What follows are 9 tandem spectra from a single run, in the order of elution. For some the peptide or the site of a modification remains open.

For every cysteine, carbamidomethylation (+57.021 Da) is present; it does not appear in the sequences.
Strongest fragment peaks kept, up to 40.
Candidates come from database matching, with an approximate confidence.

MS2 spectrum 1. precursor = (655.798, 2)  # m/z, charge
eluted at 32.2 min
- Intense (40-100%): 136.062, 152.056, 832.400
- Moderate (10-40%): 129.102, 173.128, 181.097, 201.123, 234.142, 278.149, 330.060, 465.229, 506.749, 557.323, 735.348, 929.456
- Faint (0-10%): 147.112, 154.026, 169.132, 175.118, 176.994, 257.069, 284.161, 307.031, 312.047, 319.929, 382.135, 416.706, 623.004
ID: SLT(ph)PPPSSTESK
Confidence: 99%
Calculated mass: 1309.5803 Da
Precursor neutral mass: 1309.581 Da
Peaks accounted for: 129.102 y1-H2O, 147.112 y1, 173.128 a2, 201.123 b2, 234.142 y2, 284.161 b3-H3PO4, 382.135 b3, 416.706 y8 2+, 465.229 y9 2+, 506.749 y10-H3PO4 2+, 735.348 y7, 832.400 y8, 929.456 y9

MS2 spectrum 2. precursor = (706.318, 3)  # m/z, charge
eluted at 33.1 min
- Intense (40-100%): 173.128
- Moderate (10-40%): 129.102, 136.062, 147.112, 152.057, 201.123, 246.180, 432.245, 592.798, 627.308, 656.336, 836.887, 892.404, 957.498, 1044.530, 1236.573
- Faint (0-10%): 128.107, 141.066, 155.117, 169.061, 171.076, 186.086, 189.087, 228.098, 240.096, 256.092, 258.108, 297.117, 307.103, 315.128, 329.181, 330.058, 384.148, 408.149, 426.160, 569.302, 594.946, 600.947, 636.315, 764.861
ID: SIQGSSTSSS(ph)ASSTLSHGEVK
Confidence: 65%
Other contenders: SIQGSSTSS(ph)SASSTLSHGEVK (prob. 25%)
Precursor neutral mass: 2115.932 Da
Peaks accounted for, taking the likeliest candidate: 129.102 y1-H2O, 147.112 y1, 171.076 internal-ST-H2O, 173.128 a2, 186.086 internal-QG, 189.087 internal-ST, 201.123 b2, 246.180 y2, 329.181 b3, 432.245 y4, 569.302 y5, 592.798 y12-H3PO4 2+, 636.315 y13-H3PO4 2+, 656.336 y6, 957.498 y9, 1044.530 y10

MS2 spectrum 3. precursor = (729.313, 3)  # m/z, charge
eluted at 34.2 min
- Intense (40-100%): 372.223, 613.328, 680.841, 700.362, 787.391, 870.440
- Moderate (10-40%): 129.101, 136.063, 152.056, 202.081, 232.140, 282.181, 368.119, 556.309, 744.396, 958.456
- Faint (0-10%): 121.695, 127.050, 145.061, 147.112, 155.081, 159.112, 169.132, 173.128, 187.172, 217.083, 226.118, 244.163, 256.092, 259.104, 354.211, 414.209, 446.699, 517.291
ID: LSVSSNDTQES(ph)GNSSGPSPGAK
Confidence: 30%
Other contenders: LS(ph)VSSNDTQESGNSSGPSPGAK (prob. 20%); LSVSS(ph)NDTQESGNSSGPSPGAK (prob. 15%); LSVS(ph)SNDTQESGNSSGPSPGAK (prob. 10%)
Precursor neutral mass: 2184.917 Da
Peaks accounted for, taking the likeliest candidate: 127.050 internal-SG-H2O, 129.101 y1-H2O, 145.061 internal-SG, 147.112 y1, 155.081 internal-GP, 173.128 a2, 202.081 internal-SN, 217.083 internal-DT, 226.118 internal-PGA, 259.104 internal-GNS, 282.181 b3-H2O, 354.211 y4-H2O, 372.223 y4, 556.309 y6, 613.328 y7, 700.362 y8, 787.391 y9, 958.456 y11

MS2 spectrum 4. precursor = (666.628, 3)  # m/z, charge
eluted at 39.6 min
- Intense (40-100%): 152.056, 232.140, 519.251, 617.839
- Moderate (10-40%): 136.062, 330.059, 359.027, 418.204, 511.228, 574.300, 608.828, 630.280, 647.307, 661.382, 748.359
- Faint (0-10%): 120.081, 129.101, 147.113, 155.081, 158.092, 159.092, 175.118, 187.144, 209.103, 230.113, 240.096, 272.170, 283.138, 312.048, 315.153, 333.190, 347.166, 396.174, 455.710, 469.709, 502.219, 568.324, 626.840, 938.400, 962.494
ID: AT(ph)QQQHDFTLTQTADGR
Confidence: 99%
Calculated mass: 1996.8640 Da
Precursor neutral mass: 1996.862 Da
Peaks accounted for: 120.081 Imm-F, 155.081 b2-H3PO4, 158.092 y1-NH3, 175.118 y1, 232.140 y2, 283.138 b3-H3PO4, 315.153 y6-H2O 2+, 347.166 y3, 396.174 b7-H3PO4 2+, 418.204 y4, 469.709 b8-H3PO4 2+, 502.219 y5-NH3, 519.251 y5, 630.280 y6-NH3, 647.307 y6, 748.359 y7, 938.400 b8-H3PO4, 962.494 y9

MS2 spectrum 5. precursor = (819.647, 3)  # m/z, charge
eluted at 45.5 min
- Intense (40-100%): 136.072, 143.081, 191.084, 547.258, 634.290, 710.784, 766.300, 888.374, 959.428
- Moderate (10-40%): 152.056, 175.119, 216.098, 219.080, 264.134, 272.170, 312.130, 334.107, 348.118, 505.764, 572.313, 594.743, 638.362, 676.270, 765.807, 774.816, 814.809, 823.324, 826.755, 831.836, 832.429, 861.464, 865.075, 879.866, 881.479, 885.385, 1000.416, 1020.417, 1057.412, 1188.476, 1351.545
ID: SMDSYLNQS(ph)YGMDNHSGGGGGSR
Confidence: 99%
Calculated mass: 2455.9159 Da
Precursor neutral mass: 2455.919 Da
Peaks accounted for: 175.119 y1, 191.084 a2, 219.080 b2, 334.107 b3, 547.258 y7, 594.743 y13 2+, 634.290 y8, 676.270 y14 2+, 710.784 y15-H3PO4 2+, 774.816 y16-H3PO4 2+, 831.836 y17-H3PO4 2+, 885.385 y10, 888.374 y18-H3PO4 2+, 1000.416 y11, 1188.476 y13, 1351.545 y14

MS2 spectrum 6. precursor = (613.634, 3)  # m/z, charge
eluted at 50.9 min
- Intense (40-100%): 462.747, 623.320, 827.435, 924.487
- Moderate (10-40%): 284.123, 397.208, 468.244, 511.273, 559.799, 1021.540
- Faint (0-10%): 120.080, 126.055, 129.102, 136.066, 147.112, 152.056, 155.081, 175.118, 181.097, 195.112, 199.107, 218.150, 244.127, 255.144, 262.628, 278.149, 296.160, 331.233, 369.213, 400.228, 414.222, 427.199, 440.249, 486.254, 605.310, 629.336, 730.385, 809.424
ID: LT(ph)PPTMPPPPTTQGAPR
Confidence: 65%
Other contenders: LTPPT(ph)MPPPPTTQGAPR (prob. 30%)
Precursor neutral mass: 1837.880 Da
Peaks accounted for, taking the likeliest candidate: 175.118 y1, 181.097 internal-PT-H2O, 195.112 internal-PP, 199.107 internal-PT, 255.144 y2-NH3, 278.149 internal-PPT-H2O, 296.160 internal-PPT, 397.208 internal-PPTT, 400.228 y4, 414.222 y8 2+, 427.199 internal-PPTM, 462.747 y9 2+, 511.273 y10 2+, 559.799 y11 2+, 623.320 b6-H3PO4, 629.336 y6, 730.385 y7, 809.424 y8-H2O, 827.435 y8, 924.487 y9, 1021.540 y10

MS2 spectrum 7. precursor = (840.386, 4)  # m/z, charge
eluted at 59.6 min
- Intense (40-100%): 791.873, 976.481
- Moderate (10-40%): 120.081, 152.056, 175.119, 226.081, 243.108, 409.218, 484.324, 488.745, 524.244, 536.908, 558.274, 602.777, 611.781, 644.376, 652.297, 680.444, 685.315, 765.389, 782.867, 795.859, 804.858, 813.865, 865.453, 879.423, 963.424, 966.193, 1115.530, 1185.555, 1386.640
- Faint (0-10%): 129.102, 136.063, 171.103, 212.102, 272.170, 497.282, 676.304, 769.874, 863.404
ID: QNPTVGSHCAGLFS(ph)TSVLGGSSSAPNLQDYAR
Confidence: 20%
Other contenders: QNPTVGS(ph)HCAGLFSTSVLGGSSSAPNLQDYAR (prob. 20%); QNPTVGSHCAGLFSTS(ph)VLGGSSSAPNLQDYAR (prob. 20%); QNPT(ph)VGSHCAGLFSTSVLGGSSSAPNLQDYAR (prob. 15%)
Precursor neutral mass: 3357.515 Da
Peaks accounted for, taking the likeliest candidate: 120.081 Imm-F, 175.119 y1, 212.102 internal-NP, 226.081 b2-NH3, 243.108 b2, 409.218 y3, 488.745 y8 2+, 524.244 y4, 602.777 b12-H2O 2+, 611.781 b12 2+, 652.297 y5, 676.304 b13-H2O 2+, 685.315 b13 2+, 765.389 y6, 813.865 b16-H3PO4 2+, 863.404 b17-H3PO4 2+, 879.423 y7, 976.481 y8

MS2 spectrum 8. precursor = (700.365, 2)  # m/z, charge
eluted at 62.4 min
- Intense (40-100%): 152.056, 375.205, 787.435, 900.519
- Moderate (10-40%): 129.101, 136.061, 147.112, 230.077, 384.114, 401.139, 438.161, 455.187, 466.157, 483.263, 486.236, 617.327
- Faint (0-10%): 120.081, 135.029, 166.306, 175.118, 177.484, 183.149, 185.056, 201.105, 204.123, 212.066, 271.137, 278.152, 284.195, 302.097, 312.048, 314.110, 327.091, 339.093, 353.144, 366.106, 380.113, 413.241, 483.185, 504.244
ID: DNNGVIGLLEPMK
Confidence: 99%
Calculated mass: 1398.7177 Da
Precursor neutral mass: 1398.715 Da
Peaks accounted for: 129.101 y1-H2O, 147.112 y1, 212.066 b2-H2O, 230.077 b2, 271.137 internal-NGV, 278.152 y2, 284.195 internal-IGL, 327.091 b3-NH3, 375.205 y3, 384.114 b4-NH3, 401.139 b4, 413.241 internal-GLLE, 483.185 b5-NH3, 486.236 y4-H2O, 504.244 y4, 617.327 y5, 787.435 y7, 900.519 y8

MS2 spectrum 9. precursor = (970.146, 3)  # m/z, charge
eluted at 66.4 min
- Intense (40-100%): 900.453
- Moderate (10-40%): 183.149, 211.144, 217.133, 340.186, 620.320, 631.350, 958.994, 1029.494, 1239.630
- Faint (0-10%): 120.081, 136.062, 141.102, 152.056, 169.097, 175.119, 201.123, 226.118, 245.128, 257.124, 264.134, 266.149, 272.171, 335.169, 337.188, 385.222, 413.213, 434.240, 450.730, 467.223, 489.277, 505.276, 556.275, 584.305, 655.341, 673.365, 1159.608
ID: EVAGGAAVGLS(ph)PPAPAPFPLEPGDAATAAAR
Confidence: 90%
Calculated mass: 2907.4168 Da
Precursor neutral mass: 2907.416 Da
Peaks accounted for: 120.081 Imm-F, 141.102 internal-PA-CO, 169.097 internal-PA, 175.119 y1, 183.149 internal-PL-CO, 201.123 a2, 211.144 internal-PL, 217.133 internal-PF-CO, 245.128 internal-PF, 257.124 internal-AGGA, 266.149 internal-PPA, 337.188 internal-PAPA, 340.186 internal-PLE, 434.240 internal-PPAPA, 450.730 y10 2+, 467.223 b6-H2O, 489.277 y5, 556.275 b7, 584.305 internal-PFPLE, 620.320 y13 2+, 631.350 y7, 655.341 b8, 900.453 y10, 958.994 y20 2+, 1029.494 y11, 1159.608 b14-H3PO4, 1239.630 y13

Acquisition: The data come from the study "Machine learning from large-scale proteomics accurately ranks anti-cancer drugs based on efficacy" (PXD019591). The biological source of the sample is Homo sapiens. Experimental condition: material: cancer cell line. The proteins underwent trypsin digestion. Instrument: Q Exactive Plus.